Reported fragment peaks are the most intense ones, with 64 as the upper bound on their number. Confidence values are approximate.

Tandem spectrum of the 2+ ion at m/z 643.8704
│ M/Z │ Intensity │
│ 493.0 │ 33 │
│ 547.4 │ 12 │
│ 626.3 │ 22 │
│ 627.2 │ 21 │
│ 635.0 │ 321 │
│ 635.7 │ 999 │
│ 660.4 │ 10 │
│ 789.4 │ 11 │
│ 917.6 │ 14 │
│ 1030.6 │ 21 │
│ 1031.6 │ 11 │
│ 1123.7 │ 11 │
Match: QKIQELSEALK
Conf.: secure, 99%
Mods: none
Precursor mass error: +1.6 ppm
Explained intensity: 28%
Bonds covered: 5 of 10
Neutral mass: 1285.726 Da
Order taken from the database: Q1-K2, S7-K11
Fragment matches:
- y5, 547.4
- parent-H2O^2+, 635.0
- y6, 660.4
- y7, 789.4
- y8, 917.6
- y9, 1030.6
- y9 isotope, 1031.6
- b10-NH3, 1123.7

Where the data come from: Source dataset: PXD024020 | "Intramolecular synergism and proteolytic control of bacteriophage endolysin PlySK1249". The study's record names Streptococcus agalactiae FSL S3-026 and Streptococcus dysgalactiae subsp. equisimilis SK1249. Digestion enzyme: trypsin. Expect fragment mass errors of up to 0.5 m/z.